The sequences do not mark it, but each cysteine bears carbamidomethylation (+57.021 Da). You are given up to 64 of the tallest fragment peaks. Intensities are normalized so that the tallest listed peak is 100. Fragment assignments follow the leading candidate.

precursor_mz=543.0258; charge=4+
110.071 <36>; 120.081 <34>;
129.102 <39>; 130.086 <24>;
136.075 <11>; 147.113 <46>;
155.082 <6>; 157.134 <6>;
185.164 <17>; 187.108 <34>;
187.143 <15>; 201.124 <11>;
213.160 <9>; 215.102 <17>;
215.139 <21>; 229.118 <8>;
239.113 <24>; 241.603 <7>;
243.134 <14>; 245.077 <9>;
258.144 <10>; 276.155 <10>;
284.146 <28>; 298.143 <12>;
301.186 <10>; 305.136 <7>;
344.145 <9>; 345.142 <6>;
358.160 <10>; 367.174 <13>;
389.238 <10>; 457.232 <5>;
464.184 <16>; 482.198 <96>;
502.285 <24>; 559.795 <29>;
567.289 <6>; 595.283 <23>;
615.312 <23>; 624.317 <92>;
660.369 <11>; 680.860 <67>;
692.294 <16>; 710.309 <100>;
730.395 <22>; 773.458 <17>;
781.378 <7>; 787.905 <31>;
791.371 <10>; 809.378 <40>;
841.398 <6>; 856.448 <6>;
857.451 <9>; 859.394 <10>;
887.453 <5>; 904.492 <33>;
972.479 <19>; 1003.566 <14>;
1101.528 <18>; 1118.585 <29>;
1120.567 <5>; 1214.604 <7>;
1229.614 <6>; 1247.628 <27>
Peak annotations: 147.113 (y_1 +K), 276.155 (y_2 +E), 389.238 (y_3 +L), 660.369 (y_5 +RD), 773.458 (y_6 +L), 904.492 (y_7 +M), 1003.566 (y_8 +V), 502.285 (y_8(2+)), 1118.585 (y_9 +D), 559.795 (y_9(2+)), 1247.628 (y_10 +E), 624.317 (y_10(2+)), 680.860 (y_11(2+) +I), 730.395 (y_12(2+) +V), 787.905 (y_13(2+) +D), 239.113 (b_2 +HT), 367.174 (b_3 +Q), 482.198 (b_4 +D), 241.603 (b_4(2+)), 595.283 (b_5 +I), 298.143 (b_5(2+)), 710.309 (b_6 +D), 809.378 (b_7 +V), 129.102 (y_1-H2O), 130.086 (y_1-NH3), 258.144 (y_2-H2O), 1229.614 (y_10-H2O), 615.312 (y_10-H2O(2+)), 464.184 (b_4-H2O), 692.294 (b_6-H2O), 791.371 (b_7-H2O), 567.289 (a_5), 781.378 (a_7), 185.164 (internal VI-CO), 187.108 (internal DV-CO), 201.124 (internal DI-CO), 213.160 (internal VI), 215.102 (internal DV), 215.139 (internal IE-CO), 229.118 (internal DI), 243.134 (internal IE), 245.077 (internal ED), 344.145 (internal DID), 345.142 (internal TQD), 358.160 (internal IED), 457.232 (internal DVIE), 110.071 (immonium H)
Candidate sequences:
1. HTQDIDVIEDVMLRDLEK (confident)
Chemical formula: C92H153N25O33S
Monoisotopic mass: 2168.0783 Da
Precursor error: -2.0 ppm
Explained intensity: 85%
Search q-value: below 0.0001
Protein: Endonuclease domain-containing 1 protein (Endod1, Q8C522)
Protein positions: 239-256
Residues whose order the peaks leave open: H1-T2, R14-D15

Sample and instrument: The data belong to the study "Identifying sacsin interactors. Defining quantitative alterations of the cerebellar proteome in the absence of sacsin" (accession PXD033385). The study's record names Homo sapiens and Mus musculus. The sample: strain: C57BL/6; material: cerebellum; genotype: wild type; extract: whole tissue lysate (8 M urea); method: Orbitrap Exploris 480. Proteins were proteolysed with trypsin. Fragmented using HCD.